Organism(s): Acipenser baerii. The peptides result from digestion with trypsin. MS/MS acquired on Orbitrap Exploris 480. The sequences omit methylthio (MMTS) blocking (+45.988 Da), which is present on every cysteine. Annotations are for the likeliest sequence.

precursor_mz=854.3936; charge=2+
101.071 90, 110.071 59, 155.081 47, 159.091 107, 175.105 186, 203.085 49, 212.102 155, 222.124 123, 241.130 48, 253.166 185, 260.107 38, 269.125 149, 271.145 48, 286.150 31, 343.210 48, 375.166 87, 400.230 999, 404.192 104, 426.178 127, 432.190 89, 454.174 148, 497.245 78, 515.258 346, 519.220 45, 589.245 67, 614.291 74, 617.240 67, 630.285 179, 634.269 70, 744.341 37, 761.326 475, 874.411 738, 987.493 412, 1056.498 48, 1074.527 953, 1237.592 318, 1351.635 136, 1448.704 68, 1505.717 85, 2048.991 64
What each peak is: 343.210 y3 | 400.230 y4 | 515.258 y5 | 630.285 y6 | 761.326 y7 | 874.411 y8 | 987.493 y9 | 1074.527 y10 | 1237.592 y11 | 1351.635 y12 | 1505.717 y14 | 203.085 b2 | 260.107 b3 | 634.269 b6 | 454.174 b5-NH3 | 617.240 b6-NH3 | 155.081 int(GP) | 212.102 int(PN) | 269.125 int(GPN) | 375.166 int(PNY) | 432.190 int(GPNY)
Best candidate: AMGPNYSIIMDN[+0.9840]GPAR
P(correct): 99%
PTMs: deamidation on N12
Theoretical neutral mass: 1706.7756 Da
Share of listed intensity explained: 78%
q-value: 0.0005
Stretches of unproven order: A1-M2, P14-R16